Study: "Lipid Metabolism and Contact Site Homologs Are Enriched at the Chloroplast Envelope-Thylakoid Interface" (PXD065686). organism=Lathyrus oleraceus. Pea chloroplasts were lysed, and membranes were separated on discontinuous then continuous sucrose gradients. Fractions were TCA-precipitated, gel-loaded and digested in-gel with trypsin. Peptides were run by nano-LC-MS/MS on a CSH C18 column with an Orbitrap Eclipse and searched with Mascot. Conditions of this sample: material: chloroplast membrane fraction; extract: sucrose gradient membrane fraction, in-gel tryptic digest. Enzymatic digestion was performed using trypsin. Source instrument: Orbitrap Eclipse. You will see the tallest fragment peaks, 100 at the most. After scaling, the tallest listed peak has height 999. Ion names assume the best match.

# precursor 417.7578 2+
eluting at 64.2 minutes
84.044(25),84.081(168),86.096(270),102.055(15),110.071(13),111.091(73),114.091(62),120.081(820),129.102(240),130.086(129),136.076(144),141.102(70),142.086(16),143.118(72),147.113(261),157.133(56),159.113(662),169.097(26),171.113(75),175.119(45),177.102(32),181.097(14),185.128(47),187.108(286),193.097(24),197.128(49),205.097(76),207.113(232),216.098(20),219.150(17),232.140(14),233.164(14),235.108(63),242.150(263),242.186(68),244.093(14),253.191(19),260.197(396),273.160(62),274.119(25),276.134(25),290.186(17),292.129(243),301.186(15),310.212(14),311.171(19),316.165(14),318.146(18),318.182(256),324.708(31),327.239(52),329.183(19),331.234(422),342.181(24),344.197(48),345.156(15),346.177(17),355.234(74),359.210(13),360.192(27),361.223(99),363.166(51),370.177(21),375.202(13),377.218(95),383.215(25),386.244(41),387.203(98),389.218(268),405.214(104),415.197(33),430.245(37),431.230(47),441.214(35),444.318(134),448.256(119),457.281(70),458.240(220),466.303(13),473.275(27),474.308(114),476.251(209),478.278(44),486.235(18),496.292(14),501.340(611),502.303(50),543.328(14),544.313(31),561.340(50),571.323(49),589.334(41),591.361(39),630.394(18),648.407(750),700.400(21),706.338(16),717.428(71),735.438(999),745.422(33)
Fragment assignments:
ion	m/z
y1 +K	147.113
y2 +L	260.197
y3 +A	331.234
y4 +L	444.318
y5 +G	501.340
y6 +F	648.407
y6 2+	324.708
y7 +S	735.438
b2 +VS	187.108
y1-H2O	129.102
y1-NH3	130.086
y2-H2O	242.186
y7-H2O	717.428
b2-H2O	169.097
b3-H2O	316.165
a2	159.113
GL-CO internal	143.118
LA-CO internal	157.133
GL internal	171.113
FG-CO internal	177.102
LA internal	185.128
FG internal	205.097
SF-CO internal	207.113
SF internal	235.108
GLA internal	242.150
SFG-H2O internal	274.119
SFG internal	292.129
FGL internal	318.182
GLAL internal	355.234
FGLA internal	389.218
SFGL internal	405.214
imm K-NH3	84.081
imm L/I	86.096
imm F	120.081
Peptide: VSFGLALK, probability 99%
Modified residues: none
Share of listed intensity explained: 74%
Cleavages seen: 7 of 7
Source protein: Zinc metalloprotease egy1 (KIW84_032921, A0A9D5B2Z6)
Residues: 209-216
Taxon: Pisum sativum
Measured neutral mass: 833.501 Da
Stretches of unproven order: none